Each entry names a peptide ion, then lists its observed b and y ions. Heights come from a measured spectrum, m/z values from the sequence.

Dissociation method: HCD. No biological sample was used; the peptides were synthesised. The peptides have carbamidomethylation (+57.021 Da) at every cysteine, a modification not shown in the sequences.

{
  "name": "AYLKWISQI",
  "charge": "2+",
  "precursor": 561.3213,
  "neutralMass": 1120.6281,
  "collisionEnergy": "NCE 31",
  "peak_list": [[132.102, 51, "y1+"], [235.108, 100, "b2+"], [260.160, 18, "y2+"], [347.193, 19, "y3+"], [348.192, 32, "b3+"], [662.366, 51, "b5+"], [774.451, 45, "y6+"], [775.450, 56, "b6+"], [862.482, 33, "b7+"], [887.535, 57, "y7+"]]
}

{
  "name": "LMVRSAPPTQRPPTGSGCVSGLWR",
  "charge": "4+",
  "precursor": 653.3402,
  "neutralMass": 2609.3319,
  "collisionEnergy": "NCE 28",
  "peak_list": [[175.119, 7, "y1+"], [237.645, 2, "y3++"], [245.132, 2, "b2+"], [309.672, 4, "y5++"], [329.689, 4, "b6++"], [359.206, 2, "y6++"], [361.198, 9, "y2+"], [378.215, 11, "b7++"], [413.233, 2, "b11+++"], [426.742, 2, "b8++"], [439.221, 2, "y7++"], [474.282, 7, "y3+"], [477.265, 3, "b9++"], [531.304, 33, "y4+"], [578.642, 14, "b17+++"], [618.336, 100, "y5+"], [619.345, 42, "b11++"], [631.986, 1, "b18+++"], [651.664, 11, "y18+++"], [658.370, 25, "b6+"], [687.335, 3, "y13++"], [694.019, 3, "b20+++"], [717.404, 31, "y6+"], [755.423, 3, "b7+"], [756.387, 2, "y21+++"], [766.922, 5, "b14++"], [789.410, 5, "y22+++"], [795.433, 6, "b15++"], [829.415, 5, "y15++"], [833.090, 4, "y23+++"], [838.949, 13, "b16++"], [867.459, 29, "b17++"], [877.435, 7, "y7+"], [879.939, 8, "y16++"], [928.465, 17, "y17++"], [934.456, 7, "y8+"], [947.475, 35, "b18++"], [976.992, 2, "y18++"], [997.009, 5, "b19++"], [1069.036, 2, "b21++"]]
}

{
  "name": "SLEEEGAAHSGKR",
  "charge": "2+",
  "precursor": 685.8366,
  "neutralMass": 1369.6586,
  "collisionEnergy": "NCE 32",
  "peak_list": [[175.119, 30, "y1+"], [201.123, 65, "b2+"], [330.166, 29, "b3+"], [360.235, 18, "y3+"], [392.215, 14, "y8++"], [447.267, 33, "y4+"], [456.736, 17, "y9++"], [459.209, 13, "b4+"], [521.257, 38, "y10++"], [584.326, 42, "y5+"], [585.779, 63, "y11++"], [588.251, 6, "b5+"], [642.321, 22, "y12++"], [655.363, 47, "y6+"], [726.401, 22, "y7+"], [783.422, 100, "y8+"], [912.465, 62, "y9+"], [924.406, 6, "b9+"], [1041.507, 65, "y10+"], [1170.550, 43, "y11+"], [1196.554, 8, "b12+"]]
}

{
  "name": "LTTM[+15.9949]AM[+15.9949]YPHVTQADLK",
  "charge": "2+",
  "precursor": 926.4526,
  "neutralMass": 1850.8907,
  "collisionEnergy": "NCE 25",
  "peak_list": [[260.197, 82, "y2+"], [534.259, 7, "b5+"], [574.320, 10, "y5+"], [675.367, 50, "y6+"], [681.295, 7, "b6+"], [768.863, 26, "y13++"], [774.436, 10, "y7+"], [796.858, 28, "b14++"], [819.387, 70, "y14++"], [844.358, 23, "b7+"], [869.911, 11, "y15++"], [911.495, 8, "y8+"], [1008.547, 100, "y9+"], [1171.611, 31, "y10+"], [1177.538, 13, "b10+"], [1318.646, 12, "y11+"], [1389.683, 11, "y12+"], [1406.644, 7, "b12+"], [1592.708, 27, "b14+"]]
}

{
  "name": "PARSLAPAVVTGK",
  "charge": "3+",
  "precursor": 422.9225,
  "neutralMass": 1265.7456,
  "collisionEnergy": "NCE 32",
  "peak_list": [[147.113, 15, "y1+"], [163.103, 1, "b3++"], [169.097, 23, "b2+"], [202.629, 1, "y4++"], [204.134, 25, "y2+"], [206.619, 5, "b4++"], [252.163, 1, "y5++"], [263.161, 22, "b5++"], [298.679, 26, "b6++"], [305.182, 58, "y3+"], [325.198, 5, "b3+"], [336.208, 78, "y7++"], [347.206, 33, "b7++"], [371.727, 1, "y8++"], [382.724, 14, "b8++"], [404.250, 42, "y4+"], [412.230, 8, "b4+"], [432.259, 3, "b9++"], [503.319, 39, "y5+"], [525.314, 38, "b5+"], [549.835, 1, "y11++"], [574.356, 44, "y6+"], [585.354, 8, "y12++"], [596.352, 100, "b6+"], [671.409, 35, "y7+"], [742.446, 1, "y8+"], [764.441, 21, "b8+"], [863.510, 5, "b9+"]]
}

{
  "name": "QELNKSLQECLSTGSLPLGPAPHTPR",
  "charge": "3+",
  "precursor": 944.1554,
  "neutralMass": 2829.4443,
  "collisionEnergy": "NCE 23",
  "peak_list": [[175.119, 4, "y1+"], [258.108, 6, "b2+"], [272.172, 11, "y2+"], [304.169, 4, "y5++"], [371.193, 5, "b3+"], [373.219, 5, "y3+"], [388.214, 4, "y7++"], [416.725, 10, "y8++"], [521.793, 47, "y10++"], [578.335, 6, "y11++"], [607.331, 11, "y5+"], [613.330, 3, "b5+"], [615.793, 3, "b10++"], [650.362, 2, "y13++"], [672.335, 6, "b11++"], [700.362, 2, "b6+"], [700.886, 4, "y14++"], [715.851, 4, "b12++"], [744.402, 5, "y15++"], [775.421, 23, "y7+"], [794.885, 3, "b14++"], [832.442, 19, "y8+"], [838.401, 6, "b15++"], [880.959, 7, "y17++"], [894.943, 6, "b16++"], [941.505, 4, "b8+"], [1000.012, 3, "b18++"], [1009.510, 2, "y19++"], [1028.523, 2, "b19++"], [1042.579, 100, "y10+"], [1070.548, 5, "b9+"], [1109.568, 5, "y21++"], [1155.663, 4, "y11+"], [1230.578, 6, "b10+"], [1242.695, 3, "y12+"], [1287.179, 4, "y24++"], [1299.717, 7, "y13+"], [1343.662, 4, "b11+"], [1400.765, 3, "y14+"], [1430.694, 2, "b12+"], [1487.797, 4, "y15+"], [1788.880, 3, "b16+"]]
}

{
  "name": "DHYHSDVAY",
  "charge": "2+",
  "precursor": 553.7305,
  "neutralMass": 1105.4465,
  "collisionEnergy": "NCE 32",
  "peak_list": [[182.081, 44, "y1+"], [253.093, 10, "b2+"], [253.118, 18, "y2+"], [277.111, 2, "b4++"], [320.627, 5, "b5++"], [352.187, 1, "y3+"], [378.141, 100, "b6++"], [416.156, 10, "b3+"], [427.675, 25, "b7++"], [463.194, 8, "b8++"], [553.215, 9, "b4+"], [640.247, 6, "b5+"], [691.305, 1, "y6+"], [755.274, 47, "b6+"], [854.343, 22, "b7+"], [925.380, 12, "b8+"]]
}